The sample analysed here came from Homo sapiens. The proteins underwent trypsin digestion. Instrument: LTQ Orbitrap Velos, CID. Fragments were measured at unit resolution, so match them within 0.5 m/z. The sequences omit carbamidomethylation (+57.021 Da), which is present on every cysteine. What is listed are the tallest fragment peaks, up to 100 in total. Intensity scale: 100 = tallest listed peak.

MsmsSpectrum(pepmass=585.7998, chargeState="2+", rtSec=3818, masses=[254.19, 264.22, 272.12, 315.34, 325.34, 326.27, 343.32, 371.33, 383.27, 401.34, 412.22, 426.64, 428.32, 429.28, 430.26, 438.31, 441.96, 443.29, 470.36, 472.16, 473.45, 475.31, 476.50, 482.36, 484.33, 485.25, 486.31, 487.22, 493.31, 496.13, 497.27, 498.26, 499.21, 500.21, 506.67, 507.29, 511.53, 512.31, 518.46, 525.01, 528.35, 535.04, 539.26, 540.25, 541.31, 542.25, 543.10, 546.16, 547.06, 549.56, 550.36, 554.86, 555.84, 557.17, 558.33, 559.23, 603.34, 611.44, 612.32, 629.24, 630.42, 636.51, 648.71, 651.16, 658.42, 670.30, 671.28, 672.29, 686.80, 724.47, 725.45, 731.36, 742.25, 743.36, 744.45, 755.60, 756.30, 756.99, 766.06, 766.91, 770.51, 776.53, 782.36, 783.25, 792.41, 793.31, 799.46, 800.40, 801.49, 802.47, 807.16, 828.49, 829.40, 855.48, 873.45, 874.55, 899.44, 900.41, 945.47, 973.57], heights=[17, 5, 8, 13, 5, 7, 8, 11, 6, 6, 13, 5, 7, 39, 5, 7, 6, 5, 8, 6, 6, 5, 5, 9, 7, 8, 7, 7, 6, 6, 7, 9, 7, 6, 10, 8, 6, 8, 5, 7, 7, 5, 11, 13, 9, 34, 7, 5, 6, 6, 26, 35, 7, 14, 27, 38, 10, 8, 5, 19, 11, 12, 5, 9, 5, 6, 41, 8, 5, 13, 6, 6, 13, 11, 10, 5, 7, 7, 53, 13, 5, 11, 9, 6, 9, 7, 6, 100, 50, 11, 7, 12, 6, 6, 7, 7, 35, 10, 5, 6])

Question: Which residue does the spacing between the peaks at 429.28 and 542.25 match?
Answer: Gap: 112.97 | Match: leucine or isoleucine (L/I) | Residue mass: 113.08

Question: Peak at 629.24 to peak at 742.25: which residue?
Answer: The gap equals 113.01 and corresponds to leucine or isoleucine (L/I), which has a residue mass of 113.08.

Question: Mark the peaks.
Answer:
254.19,b3-H2O
272.12,b3
315.34,y2
343.32,a4
371.33,b4
412.22,y3-NH3
429.28,y3
430.26,y3 13C
482.36,b5-H2O
506.67,y8++
542.25,y4
543.10,y4 13C
629.24,b6
671.28,y5
672.29,y5 13C
724.47,b7-H2O
725.45,b7-H2O 13C
742.25,b7
782.36,y6-H2O
800.40,y6
801.49,y6 13C
899.44,y7
900.41,y7 13C

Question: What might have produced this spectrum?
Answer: GTLVEEINCK(+8)
Reliability: 99%

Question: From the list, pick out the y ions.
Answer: y2, y3, y4, y5, y6, y7 and y8.

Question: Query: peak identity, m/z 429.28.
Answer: At m/z 429.28: y3, corresponding to the last 3 residues (NCK), charge 1+.